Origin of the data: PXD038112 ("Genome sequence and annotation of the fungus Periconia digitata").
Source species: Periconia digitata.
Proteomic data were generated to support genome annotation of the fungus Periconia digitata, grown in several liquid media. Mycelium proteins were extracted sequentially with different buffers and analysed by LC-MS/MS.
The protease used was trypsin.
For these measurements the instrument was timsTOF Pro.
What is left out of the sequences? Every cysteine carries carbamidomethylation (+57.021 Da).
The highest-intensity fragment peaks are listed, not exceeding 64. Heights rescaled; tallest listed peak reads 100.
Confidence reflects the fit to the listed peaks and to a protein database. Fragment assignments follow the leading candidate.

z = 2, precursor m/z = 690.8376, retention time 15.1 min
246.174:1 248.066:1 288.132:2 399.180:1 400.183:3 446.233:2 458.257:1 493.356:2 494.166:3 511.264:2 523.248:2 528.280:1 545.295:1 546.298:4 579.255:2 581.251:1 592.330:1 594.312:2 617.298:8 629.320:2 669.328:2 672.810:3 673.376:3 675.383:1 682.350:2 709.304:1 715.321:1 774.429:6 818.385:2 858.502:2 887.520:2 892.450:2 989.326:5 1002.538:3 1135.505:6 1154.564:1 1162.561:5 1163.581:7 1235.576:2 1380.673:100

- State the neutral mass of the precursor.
  1379.661 Da. Working: subtract the proton mass 1.00728 from the m/z, then multiply by 2.

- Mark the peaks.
  494.166 = b4 | 545.295 = y5 | 617.298 = y11++ | 673.376 = y6 | 774.429 = y7 | 818.385 = b7-H2O | 887.520 = y8 | 1002.538 = y9 | 1135.505 = b10 | 1162.561 = y10 | 1380.673 = prec

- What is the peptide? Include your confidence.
  FACDITKPSDVK
Est. probability: 99%

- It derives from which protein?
  NAD(P)-binding protein (PDIGIT_LOCUS6966, A0A9W4UEK9), residues 150 to 161.

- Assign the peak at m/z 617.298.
  At m/z 617.298: y11++, corresponding to the last 11 residues (ACDITKPSDVK), charge 2+.

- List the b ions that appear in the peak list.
  b4 and b10.